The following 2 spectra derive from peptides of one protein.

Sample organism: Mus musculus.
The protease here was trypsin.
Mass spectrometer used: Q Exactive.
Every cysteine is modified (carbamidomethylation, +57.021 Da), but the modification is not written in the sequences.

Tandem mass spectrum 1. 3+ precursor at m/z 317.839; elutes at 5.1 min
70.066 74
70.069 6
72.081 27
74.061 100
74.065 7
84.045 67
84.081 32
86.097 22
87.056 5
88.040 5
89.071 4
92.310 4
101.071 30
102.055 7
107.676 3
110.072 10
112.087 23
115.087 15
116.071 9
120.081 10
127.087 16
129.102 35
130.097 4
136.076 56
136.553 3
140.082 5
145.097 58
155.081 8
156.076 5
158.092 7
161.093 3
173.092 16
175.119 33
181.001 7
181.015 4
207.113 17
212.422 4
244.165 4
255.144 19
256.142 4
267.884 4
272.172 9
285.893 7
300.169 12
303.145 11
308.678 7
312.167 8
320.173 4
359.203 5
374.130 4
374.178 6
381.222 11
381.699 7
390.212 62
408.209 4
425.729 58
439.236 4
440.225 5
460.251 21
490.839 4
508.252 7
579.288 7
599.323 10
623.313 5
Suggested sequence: TAYRTSPR [99%]
Peak assignments: imm(P) (70.066); a1 (74.061); imm(R-NH3) (112.087); imm(Y) (136.076); a2 (145.097); b2-H2O (155.081); y1-NH3 (158.092); b2 (173.092); y1 (175.119); y2-NH3 (255.144); y2 (272.172); y5-NH3++ (300.169); y5++ (308.678); int YR (320.173); y3 (359.203); y6-NH3++ (381.699); y6++ (390.212); y7++ (425.729); y4 (460.251); int YRTS (508.252); y5-NH3 (599.323)

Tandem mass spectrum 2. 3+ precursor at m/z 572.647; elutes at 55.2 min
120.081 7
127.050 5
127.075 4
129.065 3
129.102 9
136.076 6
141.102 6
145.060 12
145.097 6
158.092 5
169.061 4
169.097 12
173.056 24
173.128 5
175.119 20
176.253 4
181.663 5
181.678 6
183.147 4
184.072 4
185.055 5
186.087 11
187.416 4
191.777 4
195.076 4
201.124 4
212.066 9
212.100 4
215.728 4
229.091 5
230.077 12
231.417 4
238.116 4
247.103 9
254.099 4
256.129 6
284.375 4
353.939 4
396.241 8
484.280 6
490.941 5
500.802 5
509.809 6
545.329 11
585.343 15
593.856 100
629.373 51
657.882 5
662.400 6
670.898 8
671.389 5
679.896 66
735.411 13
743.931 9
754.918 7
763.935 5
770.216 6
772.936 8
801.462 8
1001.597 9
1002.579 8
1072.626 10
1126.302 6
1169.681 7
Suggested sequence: DGGQTAPASIRLFQVR [99%]
Peak assignments: imm(F) (120.081); int AP-CO (141.102); a2 (145.060); y1-NH3 (158.092); int AP (169.097); b2 (173.056); int SI-CO (173.128); y1 (175.119); int GQ (186.087); int SI (201.124); b3-H2O (212.066); b3 (230.077); int PAS (256.129); y8-H2O++ (500.802); y8++ (509.809); y9++ (545.329); y10-NH3++ (585.343); y10++ (593.856); y11++ (629.373); y5 (662.400); y12-H2O++ (670.898); y12-NH3++ (671.389); y12++ (679.896); y13-NH3++ (735.411); y13++ (743.931); y8-NH3 (1001.597); y9-NH3 (1072.626); y10-NH3 (1169.681)

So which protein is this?
Gelsolin (Gsn, P13020).

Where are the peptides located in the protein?
DGGQTAPASIRLFQVR (552-567), TAYRTSPR (647-654).

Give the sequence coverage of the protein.
They account for 24 of the protein's 780 residues (3%).